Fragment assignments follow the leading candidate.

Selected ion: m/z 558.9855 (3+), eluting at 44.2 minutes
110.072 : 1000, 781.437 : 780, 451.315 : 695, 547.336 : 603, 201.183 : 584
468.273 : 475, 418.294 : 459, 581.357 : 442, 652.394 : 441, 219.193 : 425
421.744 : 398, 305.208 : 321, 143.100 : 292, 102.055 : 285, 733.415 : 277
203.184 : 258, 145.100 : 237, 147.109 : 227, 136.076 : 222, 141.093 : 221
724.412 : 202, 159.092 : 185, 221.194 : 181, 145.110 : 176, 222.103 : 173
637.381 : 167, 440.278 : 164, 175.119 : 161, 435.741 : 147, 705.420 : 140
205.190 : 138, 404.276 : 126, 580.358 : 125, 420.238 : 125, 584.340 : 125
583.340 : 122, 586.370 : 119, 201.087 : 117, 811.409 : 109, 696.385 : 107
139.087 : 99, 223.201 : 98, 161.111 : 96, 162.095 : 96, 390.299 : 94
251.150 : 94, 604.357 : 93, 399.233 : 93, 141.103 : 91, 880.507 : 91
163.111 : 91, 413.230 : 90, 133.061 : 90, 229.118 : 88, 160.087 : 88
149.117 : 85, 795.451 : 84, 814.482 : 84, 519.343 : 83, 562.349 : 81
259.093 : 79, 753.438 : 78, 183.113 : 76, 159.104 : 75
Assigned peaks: 451.315 y1+ +K[iTRAQ8plex]; 580.358 y2+ +E; 637.381 y3+ +G; 724.412 y4+ +S; 795.451 y5+ +A; 468.273 b1+ +[iTRAQ8plex]-Y; 581.357 b2+ +L; 652.394 b3+ +A; 781.437 b4+ +E; 880.507 b5+ +V; 562.349 y2-H2O+; 440.278 a1+; 753.438 a4+; 102.055 imm. E; 136.076 imm. Y
Best candidate: [iTRAQ8plex]-YLAEVASGEK[iTRAQ8plex], probability 99%
Mods: an iTRAQ 8-plex tag on the N-terminus and an iTRAQ 8-plex tag on K10
Molecular formula: C61[13C]14H123N17[15N]2O23
Calculated monoisotopic mass: 1673.9450 Da
Mass error: -6.1 ppm
Source protein: 14-3-3 protein eta (YWHAH, Q04917)

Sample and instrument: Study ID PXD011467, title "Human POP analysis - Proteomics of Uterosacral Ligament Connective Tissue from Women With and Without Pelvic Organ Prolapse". Source species: Homo sapiens. Proteins were cut into peptides with trypsin. Analysis was carried out on Q Exactive.